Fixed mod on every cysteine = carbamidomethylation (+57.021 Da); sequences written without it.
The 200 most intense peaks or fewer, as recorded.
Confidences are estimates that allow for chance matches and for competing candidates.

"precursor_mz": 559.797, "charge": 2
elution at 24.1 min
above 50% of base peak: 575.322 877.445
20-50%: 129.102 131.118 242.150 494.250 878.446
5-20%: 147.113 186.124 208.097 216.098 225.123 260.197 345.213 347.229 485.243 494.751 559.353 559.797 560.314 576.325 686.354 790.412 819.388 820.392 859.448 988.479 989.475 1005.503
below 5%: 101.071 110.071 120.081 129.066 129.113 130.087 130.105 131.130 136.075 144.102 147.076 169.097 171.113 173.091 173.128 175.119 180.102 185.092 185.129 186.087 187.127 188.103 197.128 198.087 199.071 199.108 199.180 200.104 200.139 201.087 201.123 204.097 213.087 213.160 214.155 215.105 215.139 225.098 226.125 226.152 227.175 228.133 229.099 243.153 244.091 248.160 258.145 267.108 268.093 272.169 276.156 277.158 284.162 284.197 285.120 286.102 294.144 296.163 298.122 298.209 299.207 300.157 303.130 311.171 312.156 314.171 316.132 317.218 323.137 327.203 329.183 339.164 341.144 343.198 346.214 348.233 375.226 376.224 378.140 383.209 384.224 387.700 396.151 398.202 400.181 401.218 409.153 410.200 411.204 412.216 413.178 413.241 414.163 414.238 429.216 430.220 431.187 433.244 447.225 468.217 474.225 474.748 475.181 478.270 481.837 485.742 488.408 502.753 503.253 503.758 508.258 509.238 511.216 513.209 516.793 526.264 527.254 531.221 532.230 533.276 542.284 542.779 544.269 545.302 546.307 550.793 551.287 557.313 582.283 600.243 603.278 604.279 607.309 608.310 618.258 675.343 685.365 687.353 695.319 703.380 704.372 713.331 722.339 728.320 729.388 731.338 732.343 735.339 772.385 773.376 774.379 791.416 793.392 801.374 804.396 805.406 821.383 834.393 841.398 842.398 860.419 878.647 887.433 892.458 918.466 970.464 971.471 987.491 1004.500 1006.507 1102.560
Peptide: IQSSQPMSLK
Conf.: confident, 99%
Calculated monoisotopic mass: 1117.5801 Da | Bond coverage: 9 of 9 | Measured neutral mass: 1117.579 Da | Order not fixed by the main ion series: none
Fragment assignments: Q immonium 101.071, y1-H2O 129.102, y1-NH3 130.087, y1-H2O isotope 130.105, y1 147.113, internal SL-CO 173.128, internal QS-CO 188.103, internal QS-H2O 198.087, internal SL 201.123, a2 214.155, internal QS 216.098, b2-NH3 225.123, b2-NH3 isotope 226.125, internal PM 229.099, b2 242.150, b2 isotope 243.153, y2 260.197, internal QSS-H2O 285.120, internal PMS-H2O 298.122, internal QSS 303.130, b3-H2O 311.171, b3-NH3 312.156, internal PMS 316.132, b3 329.183, y3 347.229, y3 isotope 348.233, b4-H2O 398.202, internal SSQP 400.181, internal PMSL 429.216, internal PMSL isotope 430.220, internal QSSQ 431.187, y4 478.270, y9-H2O(2+) 494.250, y9-H2O(2+) isotope 494.751, y9(2+) 503.253, y9(2+) isotope 503.758, b5-H2O 526.264, b5 544.269, prec-H2O(2+) 550.793, prec-NH3(2+) 551.287, y5-H2O 557.313, prec(2+) 559.797, y5 575.322, y5 isotope 576.325, y6-H2O 685.365, y6-NH3 686.354, y6-NH3 isotope 687.353, y6 703.380, y7 790.412, y7 isotope 791.416, y8-NH3 860.419, y8 877.445, y8 isotope 878.446, y9-H2O 987.491, y9-NH3 988.479, y9-NH3 isotope 989.475, y9 1005.503, y9 isotope 1006.507

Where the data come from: Sample details: run type: standard. Fragmentation | HCD. No biological sample was used; the peptides were synthesised.